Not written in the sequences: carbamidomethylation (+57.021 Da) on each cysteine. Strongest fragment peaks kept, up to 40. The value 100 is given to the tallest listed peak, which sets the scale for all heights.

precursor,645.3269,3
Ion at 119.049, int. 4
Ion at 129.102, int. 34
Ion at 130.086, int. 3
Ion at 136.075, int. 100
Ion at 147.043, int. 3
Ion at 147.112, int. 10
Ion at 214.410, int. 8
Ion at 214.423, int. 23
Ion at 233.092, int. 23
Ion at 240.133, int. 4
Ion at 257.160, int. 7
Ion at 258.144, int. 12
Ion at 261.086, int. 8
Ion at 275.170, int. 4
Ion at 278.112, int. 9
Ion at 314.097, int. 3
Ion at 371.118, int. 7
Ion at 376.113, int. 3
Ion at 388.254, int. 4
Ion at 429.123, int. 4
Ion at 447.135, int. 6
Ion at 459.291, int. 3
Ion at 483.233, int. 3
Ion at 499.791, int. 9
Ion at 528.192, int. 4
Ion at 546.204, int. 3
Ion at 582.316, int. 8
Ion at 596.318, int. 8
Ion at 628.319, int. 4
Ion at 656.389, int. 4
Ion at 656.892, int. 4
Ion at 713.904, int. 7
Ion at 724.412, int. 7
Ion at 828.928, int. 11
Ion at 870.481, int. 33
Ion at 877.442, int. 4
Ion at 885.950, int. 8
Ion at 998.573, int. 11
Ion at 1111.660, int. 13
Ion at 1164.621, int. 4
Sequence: YNDDDTVIKPQWAIQK
Match probability: 99%
PTMs: none
Explained intensity: 74%
Bond coverage: 11 of 15
Measured neutral mass: 1932.959 Da
Order taken from the database: T6-V7, P10-W12
Peaks accounted for:
Ion at 119.049, int. 4 none
Ion at 129.102, int. 34 y1-18
Ion at 130.086, int. 3 y1-17
Ion at 136.075, int. 100 imm(Y)
Ion at 147.043, int. 3 none
Ion at 147.112, int. 10 y1
Ion at 214.410, int. 8 none
Ion at 214.423, int. 23 none
Ion at 233.092, int. 23 none
Ion at 240.133, int. 4 none
Ion at 257.160, int. 7 y2-18
Ion at 258.144, int. 12 y2-17
Ion at 261.086, int. 8 b2-17
Ion at 275.170, int. 4 y2
Ion at 278.112, int. 9 b2
Ion at 314.097, int. 3 none
Ion at 371.118, int. 7 none
Ion at 376.113, int. 3 b3-17
Ion at 388.254, int. 4 y3
Ion at 429.123, int. 4 none
Ion at 447.135, int. 6 internal-DDDT
Ion at 459.291, int. 3 y4
Ion at 483.233, int. 3 internal-PQWA
Ion at 499.791, int. 9 y8^2
Ion at 528.192, int. 4 none
Ion at 546.204, int. 3 none
Ion at 582.316, int. 8 none
Ion at 596.318, int. 8 internal-PQWAI
Ion at 628.319, int. 4 none
Ion at 656.389, int. 4 y11^2
Ion at 656.892, int. 4 y11^2 13C
Ion at 713.904, int. 7 y12^2
Ion at 724.412, int. 7 none
Ion at 828.928, int. 11 y14^2
Ion at 870.481, int. 33 y7
Ion at 877.442, int. 4 y15-17^2
Ion at 885.950, int. 8 y15^2
Ion at 998.573, int. 11 y8
Ion at 1111.660, int. 13 y9
Ion at 1164.621, int. 4 none

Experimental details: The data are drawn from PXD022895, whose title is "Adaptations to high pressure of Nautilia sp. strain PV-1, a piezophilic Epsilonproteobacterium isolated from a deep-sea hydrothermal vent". Species of origin: Nautilia sp. PV-1. The sample: strain: PV-1; material: cells; genome: NZ_CP026530. Proteolysis: trypsin. Instrument used: Q Exactive HF.